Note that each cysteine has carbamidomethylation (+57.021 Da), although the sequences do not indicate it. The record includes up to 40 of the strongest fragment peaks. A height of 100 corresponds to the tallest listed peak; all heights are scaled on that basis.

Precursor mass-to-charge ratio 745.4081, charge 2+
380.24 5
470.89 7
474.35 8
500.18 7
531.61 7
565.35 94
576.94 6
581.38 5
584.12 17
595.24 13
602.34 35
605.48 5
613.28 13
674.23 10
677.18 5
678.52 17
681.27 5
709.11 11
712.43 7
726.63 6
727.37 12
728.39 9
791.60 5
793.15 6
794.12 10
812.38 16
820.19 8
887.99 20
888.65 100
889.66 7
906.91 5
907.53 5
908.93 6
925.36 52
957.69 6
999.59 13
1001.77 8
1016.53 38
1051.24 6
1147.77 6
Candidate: AALSMQPILPSFSK (prob. 0.99)
Modifications: none | Calculated mass: 1488.8010 Da | Precursor error: +0.4 ppm | Matched intensity: 69% | Bonds covered: 7 of 13 | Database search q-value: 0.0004 | Precursor neutral mass: 1488.802 Da | Stretches of unproven order: L3-S4, P10-K14
Annotated peaks:
565.35,y5
678.52,y6
791.60,y7
888.65,y8
1016.53,y9
1147.77,y10
674.23,y12^2
474.35,b5
602.34,b6
812.38,b8
925.36,b9
999.59,y9-17
584.12,b6-18
681.27,b7-18
907.53,b9-18
889.66,y8 13C

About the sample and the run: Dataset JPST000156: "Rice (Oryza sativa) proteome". The analysed material came from Oryza sativa. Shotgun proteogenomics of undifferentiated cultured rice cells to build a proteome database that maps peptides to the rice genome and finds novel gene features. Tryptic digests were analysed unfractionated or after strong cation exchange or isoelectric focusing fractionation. Sample conditions: material: undifferentiated cultured cells; extract: tryptic digest. The protein sample was treated with trypsin for digestion. Acquisition instrument: LTQ Orbitrap. The fragment scans are low resolution (about ±0.5 m/z).